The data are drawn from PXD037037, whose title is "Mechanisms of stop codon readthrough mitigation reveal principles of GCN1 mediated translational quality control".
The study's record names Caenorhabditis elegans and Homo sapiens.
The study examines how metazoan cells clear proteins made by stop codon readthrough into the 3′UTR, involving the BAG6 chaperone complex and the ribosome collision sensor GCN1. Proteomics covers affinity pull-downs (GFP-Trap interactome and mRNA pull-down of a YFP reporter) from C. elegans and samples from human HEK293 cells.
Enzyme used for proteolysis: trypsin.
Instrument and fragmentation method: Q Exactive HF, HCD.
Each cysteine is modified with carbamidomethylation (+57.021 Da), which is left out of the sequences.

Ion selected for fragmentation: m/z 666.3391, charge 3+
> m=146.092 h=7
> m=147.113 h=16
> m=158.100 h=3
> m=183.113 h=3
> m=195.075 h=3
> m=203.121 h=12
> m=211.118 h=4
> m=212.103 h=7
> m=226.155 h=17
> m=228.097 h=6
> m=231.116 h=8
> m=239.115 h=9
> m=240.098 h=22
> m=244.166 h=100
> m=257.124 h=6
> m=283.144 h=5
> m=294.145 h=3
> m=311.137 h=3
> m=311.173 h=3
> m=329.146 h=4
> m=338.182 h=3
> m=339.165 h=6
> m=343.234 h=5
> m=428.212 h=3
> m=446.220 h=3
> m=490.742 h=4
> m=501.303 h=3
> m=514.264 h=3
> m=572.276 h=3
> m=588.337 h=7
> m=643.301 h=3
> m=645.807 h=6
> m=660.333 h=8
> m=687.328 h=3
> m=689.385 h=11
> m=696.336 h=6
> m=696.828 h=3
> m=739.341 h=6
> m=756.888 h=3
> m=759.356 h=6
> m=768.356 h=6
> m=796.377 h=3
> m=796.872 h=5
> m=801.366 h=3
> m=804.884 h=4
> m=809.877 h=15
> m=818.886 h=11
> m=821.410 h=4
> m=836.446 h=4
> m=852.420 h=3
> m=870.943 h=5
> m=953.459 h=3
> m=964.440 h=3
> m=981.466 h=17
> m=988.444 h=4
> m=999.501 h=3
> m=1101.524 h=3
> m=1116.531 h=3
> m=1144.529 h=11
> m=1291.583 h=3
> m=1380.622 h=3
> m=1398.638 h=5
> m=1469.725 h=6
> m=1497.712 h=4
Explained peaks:
147.113	y1
226.155	y2-H2O
239.115	b2-H2O
240.098	b2-NH3
244.166	y2
257.124	b2
283.144	YF-CO internal
311.137	YF internal
338.182	b3-H2O
339.165	b3-NH3
343.234	y3
490.742	b8-H2O^2
501.303	y5
514.264	EDRL internal
572.276	b9-H2O^2
588.337	y6
645.807	b10-H2O^2
660.333	prec-H2O^3
689.385	y7
696.336	b11-H2O^2
696.828	b11-NH3^2
739.341	b6-NH3
756.888	y13^2
768.356	b13-H2O^2
818.886	b14-H2O^2
821.410	y14^2
836.446	y8
852.420	b7-NH3
870.943	y15^2
981.466	b8-NH3
1144.529	b9-NH3
1291.583	b10-NH3
Candidates:
1. QQVEDRLEYFTSGTVPK (0.99)
Modifications: none
Chemical formula: C88H137N23O30
Calculated monoisotopic mass: 1995.9902 Da
Matched intensity: 69%
Protein: Nucleolar protein 56 (nol-56, Q21276)
Protein positions: 405-421
Protein's organism: Caenorhabditis elegans